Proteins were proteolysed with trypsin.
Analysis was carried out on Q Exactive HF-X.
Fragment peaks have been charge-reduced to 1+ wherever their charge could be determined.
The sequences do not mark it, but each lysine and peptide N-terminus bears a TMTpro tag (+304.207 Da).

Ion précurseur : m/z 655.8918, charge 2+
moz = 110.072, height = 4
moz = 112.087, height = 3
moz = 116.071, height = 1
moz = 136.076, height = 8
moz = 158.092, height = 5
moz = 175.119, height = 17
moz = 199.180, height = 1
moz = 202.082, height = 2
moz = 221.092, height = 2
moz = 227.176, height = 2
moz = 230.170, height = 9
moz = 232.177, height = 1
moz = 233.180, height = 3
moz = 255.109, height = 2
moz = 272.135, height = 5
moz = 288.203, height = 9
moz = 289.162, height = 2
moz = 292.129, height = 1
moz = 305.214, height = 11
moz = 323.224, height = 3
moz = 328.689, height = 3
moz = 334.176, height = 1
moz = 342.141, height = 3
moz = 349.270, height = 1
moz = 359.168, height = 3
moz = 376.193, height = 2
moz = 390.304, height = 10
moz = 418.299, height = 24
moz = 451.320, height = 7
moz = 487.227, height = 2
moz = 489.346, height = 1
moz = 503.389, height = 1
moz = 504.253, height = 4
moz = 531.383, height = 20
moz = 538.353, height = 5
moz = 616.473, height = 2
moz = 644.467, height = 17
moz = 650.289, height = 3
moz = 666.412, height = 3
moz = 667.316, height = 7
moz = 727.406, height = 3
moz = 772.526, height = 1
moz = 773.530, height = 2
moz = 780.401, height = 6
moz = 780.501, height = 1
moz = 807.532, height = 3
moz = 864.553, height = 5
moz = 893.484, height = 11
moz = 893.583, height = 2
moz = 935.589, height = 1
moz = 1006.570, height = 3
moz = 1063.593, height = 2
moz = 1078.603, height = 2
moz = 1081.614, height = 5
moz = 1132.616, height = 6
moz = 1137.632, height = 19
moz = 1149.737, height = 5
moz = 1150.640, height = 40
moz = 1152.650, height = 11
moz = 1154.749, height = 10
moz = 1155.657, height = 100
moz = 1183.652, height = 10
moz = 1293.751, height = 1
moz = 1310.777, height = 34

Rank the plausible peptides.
{"LLIYGASNR": 0.99}

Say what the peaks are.
prec = 1310.777, b1 = 418.299, b2 = 531.383, y1 = 175.119, b3 = 644.467, y8 = 893.484, tag ion = 305.214, a1 = 390.304, imm(Y) = 136.076, y6 = 667.316, y7 = 780.401, y2-NH3 = 272.135, b5 = 864.553, y1-NH3 = 158.092, y5 = 504.253, y6-NH3 = 650.289, b4 = 807.532, imm(R-NH3) = 112.087, y3-NH3 = 359.168, y2 = 289.162, a3 = 616.473, y3 = 376.193, y5-NH3 = 487.227, b6 = 935.589, internal IYG = 334.176, internal YGA = 292.129, a2 = 503.389